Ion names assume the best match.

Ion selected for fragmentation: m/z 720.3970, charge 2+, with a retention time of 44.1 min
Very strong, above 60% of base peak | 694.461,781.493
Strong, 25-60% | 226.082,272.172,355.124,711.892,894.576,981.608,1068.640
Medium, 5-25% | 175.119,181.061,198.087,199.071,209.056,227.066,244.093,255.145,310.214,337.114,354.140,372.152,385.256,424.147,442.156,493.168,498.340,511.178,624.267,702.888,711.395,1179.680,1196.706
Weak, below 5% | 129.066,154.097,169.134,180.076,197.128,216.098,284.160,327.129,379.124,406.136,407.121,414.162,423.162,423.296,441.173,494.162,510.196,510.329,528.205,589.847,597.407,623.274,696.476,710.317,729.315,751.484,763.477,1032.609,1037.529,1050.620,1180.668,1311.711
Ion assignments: {"PV-CO internal": 169.134, "y1+": 175.119, "PV internal": 197.128, "a2+": 216.098, "b2-H2O+": 226.082, "b2-NH3+": 227.066, "b2+": 244.093, "y2-NH3+": 255.145, "y2+": 272.172, "SPV internal": 284.160, "PVL internal": 310.214, "b3-H2O+": 354.140, "b3-NH3+": 355.124, "b3+": 372.152, "y3+": 385.256, "PVLL internal": 423.296, "b4-H2O+": 441.173, "b4-NH3+": 442.156, "y4+": 498.340, "b5-H2O+": 528.205, "y11-H2O++": 589.847, "y5+": 597.407, "y6+": 694.461, "p-H2O++": 711.395, "p-H2O++ iso1": 711.892, "y7-H2O+": 763.477, "y7+": 781.493, "y8+": 894.576, "y9+": 981.608, "b10-H2O+": 1037.529, "y10-H2O+": 1050.620, "y10+": 1068.640, "y11-NH3+": 1179.680, "y11+": 1196.706}
Potential peptides:
  QN[Deamidated]QSSLSPVLLPR | high
Molecular formula: C62H106N18O21 | Precursor error: +1.0 ppm | Explained intensity: 81% | Bonds covered: 11 of 12 | Source protein: Cerberus (CER1, O95813) | Position in protein: 25-37 | Order not shown by the fragments: Q1-N2

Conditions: The sample originates from Homo sapiens. Protease used: trypsin. Fragmented using HCD.